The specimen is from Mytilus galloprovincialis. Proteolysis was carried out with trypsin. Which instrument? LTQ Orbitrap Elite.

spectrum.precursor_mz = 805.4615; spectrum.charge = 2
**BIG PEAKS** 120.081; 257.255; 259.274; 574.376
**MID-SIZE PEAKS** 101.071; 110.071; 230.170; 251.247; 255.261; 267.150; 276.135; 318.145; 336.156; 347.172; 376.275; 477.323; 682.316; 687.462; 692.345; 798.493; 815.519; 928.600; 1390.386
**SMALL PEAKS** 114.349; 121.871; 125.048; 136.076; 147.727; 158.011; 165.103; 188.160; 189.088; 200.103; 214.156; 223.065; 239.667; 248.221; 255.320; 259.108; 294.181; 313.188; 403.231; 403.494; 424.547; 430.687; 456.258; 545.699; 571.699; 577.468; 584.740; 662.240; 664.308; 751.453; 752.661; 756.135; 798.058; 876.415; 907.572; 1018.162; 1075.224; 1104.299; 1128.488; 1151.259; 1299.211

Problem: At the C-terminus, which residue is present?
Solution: K, lysine.

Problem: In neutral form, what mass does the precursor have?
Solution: In daltons, 1608.908, from (m/z − 1.00728) × 2.

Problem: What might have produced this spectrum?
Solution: TSFFQALQIPTK(tmt) [99%]

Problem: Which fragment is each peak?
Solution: y1 376.28; y2 477.32; y3 574.38; y4 687.46; y5 815.52; y6 928.60; b2 189.09; b3 336.16; b6 682.32; y5-NH3 798.49; b3-H2O 318.15; b6-H2O 664.31; QA internal 200.10; FQ internal 276.14; QAL internal 313.19; FQA internal 347.17; imm. Q 101.07; imm. F 120.08; tag ion 230.17

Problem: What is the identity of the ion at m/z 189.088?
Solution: mz=189.088; ion=b2; description=the first 2 residues (TS), charge 1+

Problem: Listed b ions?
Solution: b2, b3 and b6.